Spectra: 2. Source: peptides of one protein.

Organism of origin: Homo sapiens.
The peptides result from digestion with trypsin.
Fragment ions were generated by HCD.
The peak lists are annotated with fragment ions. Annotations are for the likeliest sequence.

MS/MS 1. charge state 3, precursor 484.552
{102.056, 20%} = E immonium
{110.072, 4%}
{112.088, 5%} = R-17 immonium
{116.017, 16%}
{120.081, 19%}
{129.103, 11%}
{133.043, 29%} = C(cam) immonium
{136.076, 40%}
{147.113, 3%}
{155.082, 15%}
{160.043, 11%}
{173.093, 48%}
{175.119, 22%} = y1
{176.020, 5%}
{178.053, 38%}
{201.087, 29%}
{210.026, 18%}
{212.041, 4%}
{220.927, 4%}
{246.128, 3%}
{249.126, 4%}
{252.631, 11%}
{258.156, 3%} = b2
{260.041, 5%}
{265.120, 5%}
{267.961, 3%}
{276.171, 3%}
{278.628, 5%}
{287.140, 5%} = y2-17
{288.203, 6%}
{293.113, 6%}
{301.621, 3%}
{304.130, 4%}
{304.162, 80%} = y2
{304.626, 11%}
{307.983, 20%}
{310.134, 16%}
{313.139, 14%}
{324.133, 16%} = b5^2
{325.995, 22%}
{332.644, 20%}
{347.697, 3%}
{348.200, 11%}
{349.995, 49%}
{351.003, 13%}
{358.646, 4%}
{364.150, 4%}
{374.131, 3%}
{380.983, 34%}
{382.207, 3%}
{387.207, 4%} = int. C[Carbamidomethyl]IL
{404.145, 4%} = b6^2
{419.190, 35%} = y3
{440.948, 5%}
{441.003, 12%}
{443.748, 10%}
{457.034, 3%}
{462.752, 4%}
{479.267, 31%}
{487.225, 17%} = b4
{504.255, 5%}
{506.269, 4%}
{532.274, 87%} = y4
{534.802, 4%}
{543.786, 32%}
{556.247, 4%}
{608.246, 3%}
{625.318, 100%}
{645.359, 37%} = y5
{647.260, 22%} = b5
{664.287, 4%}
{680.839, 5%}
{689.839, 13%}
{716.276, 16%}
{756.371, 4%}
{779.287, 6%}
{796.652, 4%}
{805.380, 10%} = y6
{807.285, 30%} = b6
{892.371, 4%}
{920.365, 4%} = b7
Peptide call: TRDNC[Carbamidomethyl]C[Carbamidomethyl]ILDER [0.99]

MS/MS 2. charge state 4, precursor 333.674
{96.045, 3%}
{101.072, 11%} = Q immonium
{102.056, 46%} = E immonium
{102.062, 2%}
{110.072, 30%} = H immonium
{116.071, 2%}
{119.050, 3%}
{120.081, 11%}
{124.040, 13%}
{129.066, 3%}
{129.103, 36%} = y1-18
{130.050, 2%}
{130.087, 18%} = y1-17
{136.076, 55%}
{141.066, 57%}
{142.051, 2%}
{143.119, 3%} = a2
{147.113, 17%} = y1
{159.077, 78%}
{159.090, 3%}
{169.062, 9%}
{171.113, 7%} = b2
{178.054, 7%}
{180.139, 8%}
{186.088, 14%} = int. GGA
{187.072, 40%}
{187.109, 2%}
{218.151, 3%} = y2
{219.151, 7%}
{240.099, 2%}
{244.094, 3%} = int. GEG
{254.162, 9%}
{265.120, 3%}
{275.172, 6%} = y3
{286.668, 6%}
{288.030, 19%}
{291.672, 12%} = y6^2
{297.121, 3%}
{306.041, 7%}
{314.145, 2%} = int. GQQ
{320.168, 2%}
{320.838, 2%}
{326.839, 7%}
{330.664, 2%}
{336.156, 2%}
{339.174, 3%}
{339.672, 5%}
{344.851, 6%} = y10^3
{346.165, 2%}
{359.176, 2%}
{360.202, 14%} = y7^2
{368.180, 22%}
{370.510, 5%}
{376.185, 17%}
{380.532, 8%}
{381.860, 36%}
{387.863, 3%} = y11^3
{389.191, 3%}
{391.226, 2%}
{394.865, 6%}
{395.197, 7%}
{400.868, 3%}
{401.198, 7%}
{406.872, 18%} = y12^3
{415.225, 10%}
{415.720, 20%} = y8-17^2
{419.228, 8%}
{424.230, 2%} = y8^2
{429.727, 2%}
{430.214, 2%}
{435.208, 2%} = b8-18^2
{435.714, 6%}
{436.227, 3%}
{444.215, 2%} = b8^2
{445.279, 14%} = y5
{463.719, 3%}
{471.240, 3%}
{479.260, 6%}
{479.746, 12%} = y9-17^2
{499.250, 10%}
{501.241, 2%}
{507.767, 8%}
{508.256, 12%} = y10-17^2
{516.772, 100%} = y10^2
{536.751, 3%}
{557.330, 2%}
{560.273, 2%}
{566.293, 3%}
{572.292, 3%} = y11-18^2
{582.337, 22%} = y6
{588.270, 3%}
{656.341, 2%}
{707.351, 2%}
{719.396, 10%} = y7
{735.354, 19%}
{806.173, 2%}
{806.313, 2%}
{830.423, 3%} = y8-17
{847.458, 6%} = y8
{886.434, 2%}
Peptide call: IGEGQQHHLGGAK [0.99]

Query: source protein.
Fibrinogen gamma chain (FGG, P02679).

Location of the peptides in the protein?
TRDNCCILDER (30-40), IGEGQQHHLGGAK (420-432).

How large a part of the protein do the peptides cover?
Residues covered: 24; residues in the protein: 453; coverage: 5%.